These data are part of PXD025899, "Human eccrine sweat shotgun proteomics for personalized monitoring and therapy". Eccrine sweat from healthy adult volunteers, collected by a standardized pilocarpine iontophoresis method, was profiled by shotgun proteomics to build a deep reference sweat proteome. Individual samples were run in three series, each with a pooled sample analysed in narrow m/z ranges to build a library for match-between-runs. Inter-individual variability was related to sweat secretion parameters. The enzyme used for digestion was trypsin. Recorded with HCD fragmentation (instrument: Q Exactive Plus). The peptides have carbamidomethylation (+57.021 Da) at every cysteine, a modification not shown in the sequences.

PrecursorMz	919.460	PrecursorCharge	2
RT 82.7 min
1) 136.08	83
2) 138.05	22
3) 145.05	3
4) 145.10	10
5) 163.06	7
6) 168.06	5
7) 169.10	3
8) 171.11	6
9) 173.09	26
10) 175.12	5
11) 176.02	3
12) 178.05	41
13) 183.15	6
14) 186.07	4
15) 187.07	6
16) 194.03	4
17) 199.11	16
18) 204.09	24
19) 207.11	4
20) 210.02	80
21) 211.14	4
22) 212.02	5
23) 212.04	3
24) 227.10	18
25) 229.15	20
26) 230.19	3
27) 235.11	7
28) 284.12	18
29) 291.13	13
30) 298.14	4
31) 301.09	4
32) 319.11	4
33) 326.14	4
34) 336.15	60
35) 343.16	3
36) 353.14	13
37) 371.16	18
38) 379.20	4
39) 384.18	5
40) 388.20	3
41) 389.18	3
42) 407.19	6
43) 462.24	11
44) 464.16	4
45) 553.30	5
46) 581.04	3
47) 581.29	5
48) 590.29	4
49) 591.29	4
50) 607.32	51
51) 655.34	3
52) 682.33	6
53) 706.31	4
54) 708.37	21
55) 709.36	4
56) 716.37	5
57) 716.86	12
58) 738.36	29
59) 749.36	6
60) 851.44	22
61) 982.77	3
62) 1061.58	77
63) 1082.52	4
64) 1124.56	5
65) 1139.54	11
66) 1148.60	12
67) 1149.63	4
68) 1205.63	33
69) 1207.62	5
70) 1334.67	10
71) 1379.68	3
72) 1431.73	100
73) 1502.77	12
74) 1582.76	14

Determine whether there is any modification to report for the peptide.
No, there is none to report.

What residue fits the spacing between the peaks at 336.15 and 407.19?
The gap is 71.04, which matches alanine (A), residue mass 71.04.

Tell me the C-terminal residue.
Arginine (R).

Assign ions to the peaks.
* 136.08 = Imm-Y
* 145.10 = a(2)
* 169.10 = int. AP
* 173.09 = b(2)
* 175.12 = y(1)
* 183.15 = int. PI-CO
* 187.07 = int. EG
* 199.11 = int. PE-CO
* 207.11 = int. AY-CO
* 211.14 = int. PI
* 227.10 = int. PE
* 235.11 = int. AY
* 284.12 = int. PEG
* 298.14 = int. APE
* 336.15 = b(3)
* 371.16 = int. PEGS
* 379.20 = a(4)
* 389.18 = b(4)-H2O
* 407.19 = b(4)
* 581.29 = int. PEGSPI
* 590.29 = y(5)-NH3
* 607.32 = y(5)
* 716.37 = y(13)++
* 738.36 = y(6)
* 851.44 = y(7)
* 1061.58 = y(9)
* 1148.60 = y(10)
* 1205.63 = y(11)
* 1334.67 = y(12)
* 1431.73 = y(13)
* 1502.77 = y(14)

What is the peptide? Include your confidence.
TAYAPEGSPILMPAYTR [very high, 99%]

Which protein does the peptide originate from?
Oxaloacetate tautomerase FAHD1, mitochondrial (FAHD1, Q6P587), residues 47 to 63.

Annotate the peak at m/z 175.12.
The ion observed at m/z 175.12 is y(1). It represents the last residue (R), charge 1+.

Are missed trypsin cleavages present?
No missed cleavages.

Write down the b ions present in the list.
b2, b3 and b4.